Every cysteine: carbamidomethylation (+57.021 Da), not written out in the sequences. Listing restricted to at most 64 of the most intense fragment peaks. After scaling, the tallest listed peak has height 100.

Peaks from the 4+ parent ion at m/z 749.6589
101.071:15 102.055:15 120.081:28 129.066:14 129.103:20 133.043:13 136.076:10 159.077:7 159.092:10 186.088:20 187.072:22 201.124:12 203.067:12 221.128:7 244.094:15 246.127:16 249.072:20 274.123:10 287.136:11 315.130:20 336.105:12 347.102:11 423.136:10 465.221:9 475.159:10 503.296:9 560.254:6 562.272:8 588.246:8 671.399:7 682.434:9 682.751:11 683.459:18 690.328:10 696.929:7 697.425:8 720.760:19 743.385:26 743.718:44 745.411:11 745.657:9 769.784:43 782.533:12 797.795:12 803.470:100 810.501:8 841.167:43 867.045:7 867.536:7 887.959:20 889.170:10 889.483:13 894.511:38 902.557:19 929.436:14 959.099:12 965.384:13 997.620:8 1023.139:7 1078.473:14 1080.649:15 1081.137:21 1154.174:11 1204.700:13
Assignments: y6 (683.46) | y7 +V (782.53) | y9 +NT (997.62) | y13++ (696.93) | y15++ +RA (810.50) | y16++ +L (867.05) | y17++ +A (902.56) | y18++ +L (959.10) | y19++ +Q (1023.14) | y19+++ (682.43) | y20++ +D (1080.65) | y20+++ (720.76) | y21++ +F (1154.17) | y21+++ (769.78) | y22++ +T (1204.70) | y22+++ (803.47) | y23+++ +L (841.17) | y24+++ +C (894.51) | b2 +AG (129.07) | b3 +G (186.09) | b4 +E (315.13) | b5 +C (475.16) | b6 +L (588.25) | y1-H2O (129.10) | a2 (101.07) | a4 (287.14) | a6 (560.25) | p-NH3++++ (745.41) | internal-GE-CO (159.08) | internal-GE (187.07) | internal-TV (201.12) | internal-DQ (244.09) | internal-CL-CO (246.13) | internal-CL (274.12) | internal-GEC (347.10) | imm. E (102.06) | imm. F (120.08) | imm. C(cam) (133.04) | y13++ isotope (697.43) | p-NH3++++ isotope (745.66)
Match: AGGECLTFDQLALRAPLGQNTVLLRGPK, 99%
Modified residues: only the fixed ones
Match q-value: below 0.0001
Precursor neutral mass: 2994.606 Da
Order taken from the database: A1-G2, R14-A15, P16-Q19, N20-T21, L23-K28

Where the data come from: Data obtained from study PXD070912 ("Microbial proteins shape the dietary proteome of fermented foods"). Recorded for this sample: material: tempeh; extract: SDS lysate, S-Trap tryptic peptides. Proteins were digested with trypsin. Instrument: Orbitrap Exploris 480, HCD.